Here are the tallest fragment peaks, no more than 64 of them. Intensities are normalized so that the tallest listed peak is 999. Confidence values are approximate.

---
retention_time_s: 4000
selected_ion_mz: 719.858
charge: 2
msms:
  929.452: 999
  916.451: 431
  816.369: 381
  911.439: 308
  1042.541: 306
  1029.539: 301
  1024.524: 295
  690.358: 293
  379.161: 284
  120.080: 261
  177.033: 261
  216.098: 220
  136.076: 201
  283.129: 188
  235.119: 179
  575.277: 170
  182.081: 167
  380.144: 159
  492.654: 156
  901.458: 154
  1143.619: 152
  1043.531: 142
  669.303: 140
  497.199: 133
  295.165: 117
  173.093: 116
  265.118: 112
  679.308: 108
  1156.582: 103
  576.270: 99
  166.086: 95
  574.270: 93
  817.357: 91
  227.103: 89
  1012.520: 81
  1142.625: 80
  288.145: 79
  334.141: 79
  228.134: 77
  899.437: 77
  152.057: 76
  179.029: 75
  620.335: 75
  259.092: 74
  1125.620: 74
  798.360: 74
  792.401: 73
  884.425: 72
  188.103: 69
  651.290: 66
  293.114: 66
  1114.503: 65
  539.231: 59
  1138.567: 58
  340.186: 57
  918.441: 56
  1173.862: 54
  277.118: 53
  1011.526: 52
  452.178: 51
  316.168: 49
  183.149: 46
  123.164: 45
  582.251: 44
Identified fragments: 182.081 [y1+]; 283.129 [y2+]; 235.119 [b2+]; 669.303 [b6+]; 816.369 [b7+]; 929.452 [b8+]; 1042.541 [b9+]; 1156.582 [b10+]; 265.118 [y2-H2O+]; 379.161 [y3-H2O+]; 380.144 [y3-NH3+]; 288.145 [b3-H2O+]; 651.290 [b6-H2O+]; 798.360 [b7-H2O+]; 911.439 [b8-H2O+]; 1024.524 [b9-H2O+]; 1138.567 [b10-H2O+]; 901.458 [a8+]; 188.103 [int(NT-CO)]; 216.098 [int(NT)]; 228.134 [int(IN)]; 277.118 [int(EF)]; 316.168 [int(PAF)]; 679.308 [int(PAFSEF)]; 120.080 [immonium F]; 136.076 [immonium Y]
First choice: HPAFSEFLINTY
Match confidence: 99%
Formula: C69H95N15O19
Explained intensity: 55%
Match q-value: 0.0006
From protein: Speriolin-like protein (SPATC1L, Q9H0A9)
Organism: Homo sapiens
Neutral mass: 1437.701 Da
Order taken from the database: H1-P2, A3-E6
Probably co-isolated: HPVENIPEIILY, 2+, precursor 718.90. Ions: 295.165 [y2+]; 690.358 [b6+]; 916.451 [b8+]; 1029.539 [b9+]; 1142.625 [b10+]

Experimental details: Species: Homo sapiens. Experimental condition: strain: C1R.B*35:01; material: B-lymphoblastoid cells; genotype: transfected with HLA-B*35:01; treatment: uninfected; extract: HLA class I peptides immunopurified with W6/32 antibody; fraction: pool 5. Keep in mind that nobody digested this sample with a protease before measuring it. Mass spectrometer: Q Exactive.